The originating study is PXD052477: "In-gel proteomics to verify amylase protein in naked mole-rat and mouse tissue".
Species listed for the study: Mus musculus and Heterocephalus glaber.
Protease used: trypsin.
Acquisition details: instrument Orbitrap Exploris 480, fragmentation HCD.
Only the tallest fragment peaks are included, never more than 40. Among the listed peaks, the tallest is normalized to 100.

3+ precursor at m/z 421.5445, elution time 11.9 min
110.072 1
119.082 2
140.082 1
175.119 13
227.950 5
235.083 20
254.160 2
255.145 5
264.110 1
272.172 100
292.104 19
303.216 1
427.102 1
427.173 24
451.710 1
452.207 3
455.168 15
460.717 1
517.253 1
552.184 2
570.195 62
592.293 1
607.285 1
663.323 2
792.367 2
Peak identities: 303.216 = y2 +RK, 592.293 = y4 +C[+57.0215]E, 663.323 = y5 +A, 792.367 = y6 +E, 460.717 = y7^2 +Q, 517.253 = y8^2 +L, 451.710 = y7-H2O^2, 452.207 = y7-NH3^2
ID: TQLQEAC[+57.0215]ERK
Assignment confidence: 90%
Mods: carbamidomethylation on C7
Error: +2.5 ppm
Explained intensity: 5%
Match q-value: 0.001
Neutral mass: 1261.612 Da